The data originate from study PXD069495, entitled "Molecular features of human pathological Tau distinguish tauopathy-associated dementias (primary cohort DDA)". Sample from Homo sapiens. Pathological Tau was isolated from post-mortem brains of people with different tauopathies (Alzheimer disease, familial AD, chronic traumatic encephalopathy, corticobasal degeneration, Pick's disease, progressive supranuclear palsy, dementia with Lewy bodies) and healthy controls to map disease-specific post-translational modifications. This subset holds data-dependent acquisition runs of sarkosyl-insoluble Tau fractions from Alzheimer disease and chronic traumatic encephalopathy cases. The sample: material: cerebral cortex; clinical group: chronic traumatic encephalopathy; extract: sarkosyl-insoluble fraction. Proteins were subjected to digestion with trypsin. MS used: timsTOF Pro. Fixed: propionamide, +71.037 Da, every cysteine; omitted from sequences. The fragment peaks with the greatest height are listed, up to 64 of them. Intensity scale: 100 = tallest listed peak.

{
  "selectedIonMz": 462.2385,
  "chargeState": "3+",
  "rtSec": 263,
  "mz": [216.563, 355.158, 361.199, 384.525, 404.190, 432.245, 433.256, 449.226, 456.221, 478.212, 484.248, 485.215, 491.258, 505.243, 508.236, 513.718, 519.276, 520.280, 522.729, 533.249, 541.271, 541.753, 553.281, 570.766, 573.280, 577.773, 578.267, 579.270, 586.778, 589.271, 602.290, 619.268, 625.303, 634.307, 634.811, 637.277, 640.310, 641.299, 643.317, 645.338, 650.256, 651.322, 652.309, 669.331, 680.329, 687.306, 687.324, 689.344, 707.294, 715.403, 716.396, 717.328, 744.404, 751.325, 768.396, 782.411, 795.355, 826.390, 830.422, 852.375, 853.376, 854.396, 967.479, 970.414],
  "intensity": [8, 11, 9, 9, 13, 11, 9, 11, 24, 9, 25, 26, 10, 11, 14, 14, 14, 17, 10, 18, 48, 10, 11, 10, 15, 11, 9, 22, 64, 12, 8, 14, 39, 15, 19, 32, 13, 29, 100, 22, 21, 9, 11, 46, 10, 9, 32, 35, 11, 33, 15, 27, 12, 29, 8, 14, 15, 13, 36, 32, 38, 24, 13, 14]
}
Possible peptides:
1. VLYRPDGQHDGK (high, 99%)
Elemental formula: C60H93N19O19
Monoisotopic mass: 1383.6895 Da
Intensity explained: 28%
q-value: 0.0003
Protein's organism: Homo sapiens
Precursor neutral mass: 1383.694 Da
Peak assignments:
643.32  y11++
586.78  y10++
853.38  y8+
641.30  y6+
456.22  y4+
650.26  internal-PDGQHD
634.81  y11-H2O++ 13C
634.31  y11-H2O++
744.40  b6+
505.24  y9++
577.77  y10-H2O++
433.26  internal-LYR
578.27  y10-NH3++